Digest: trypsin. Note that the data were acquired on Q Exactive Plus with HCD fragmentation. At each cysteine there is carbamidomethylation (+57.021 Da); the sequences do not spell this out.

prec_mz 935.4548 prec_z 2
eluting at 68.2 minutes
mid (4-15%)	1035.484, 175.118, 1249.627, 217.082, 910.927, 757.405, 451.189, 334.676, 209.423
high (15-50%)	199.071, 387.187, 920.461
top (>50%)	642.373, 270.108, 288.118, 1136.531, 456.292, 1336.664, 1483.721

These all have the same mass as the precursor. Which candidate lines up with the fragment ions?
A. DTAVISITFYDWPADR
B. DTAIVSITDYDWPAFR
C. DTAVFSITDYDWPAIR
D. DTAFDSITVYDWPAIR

Option C, DTAVFSITDYDWPAIR. The b and y ion matches total 5 for A, 3 for B, 13 for C and 7 for D.

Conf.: 99%
Ions assigned: 175.118 -> y1+ | 199.071 -> b2-H2O+ | 217.082 -> b2+ | 270.108 -> b3-H2O+ | 288.118 -> b3+ | 387.187 -> b4+ | 456.292 -> y4+ | 642.373 -> y5+ | 757.405 -> y6+ | 920.461 -> y7+ | 1035.484 -> y8+ | 1136.531 -> y9+ | 1249.627 -> y10+ | 1336.664 -> y11+ | 1483.721 -> y12+